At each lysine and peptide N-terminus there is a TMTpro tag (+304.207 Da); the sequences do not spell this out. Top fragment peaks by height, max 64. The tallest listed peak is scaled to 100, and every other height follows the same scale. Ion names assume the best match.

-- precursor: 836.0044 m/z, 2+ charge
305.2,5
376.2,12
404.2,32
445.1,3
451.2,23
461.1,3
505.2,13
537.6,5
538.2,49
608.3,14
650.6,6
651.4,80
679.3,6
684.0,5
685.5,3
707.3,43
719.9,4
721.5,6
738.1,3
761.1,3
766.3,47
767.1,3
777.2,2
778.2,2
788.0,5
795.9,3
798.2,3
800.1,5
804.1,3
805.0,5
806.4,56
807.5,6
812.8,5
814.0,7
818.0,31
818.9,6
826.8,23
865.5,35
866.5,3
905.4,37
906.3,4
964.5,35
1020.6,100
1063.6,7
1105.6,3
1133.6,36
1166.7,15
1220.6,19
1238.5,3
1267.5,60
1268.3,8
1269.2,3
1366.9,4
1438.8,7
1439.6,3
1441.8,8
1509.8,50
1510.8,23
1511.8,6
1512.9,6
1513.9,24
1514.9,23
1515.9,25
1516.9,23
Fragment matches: a1 376.2; b1 404.2; y1 451.2; b2 505.2; y2 538.2; b3 608.3; y3 651.4; a4 679.3; b4 707.3; y4 766.3; y4 iso1 767.1; b5 806.4; b5 iso1 807.5; precursor-H2O^2+ 826.8; y5 865.5; y5 iso1 866.5; b6 905.4; b6 iso1 906.3; y6 964.5; b7 1020.6; y7 1063.6; a8 1105.6; b8 1133.6; y8 1166.7; b9 1220.6; y9 1267.5
Possible identities:
- VTCVVVDISK (high)
PTMs: only the fixed ones | Chemical formula: C62[13C]14H133N13[15N]4O21S | Calculated mass: 1669.9934 Da | Error: +0.5 ppm | Cleavages seen: 9 of 9 | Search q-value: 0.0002

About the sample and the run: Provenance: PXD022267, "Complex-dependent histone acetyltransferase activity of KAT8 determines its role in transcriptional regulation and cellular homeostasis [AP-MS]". Derived from Homo sapiens. Sample conditions: strain: THP-1; material: cells, anti-FLAG immunoprecipitate; treatment: anti-FLAG pull-down; mixed bait: parental, FLAG-KANSL2, FLAG-KANSL3, FLAG-KAT8. For digestion, trypsin was used. Instrument: Orbitrap Fusion Lumos (fragmentation by CID). Low-resolution MS/MS; allow 0.5 m/z on fragment masses.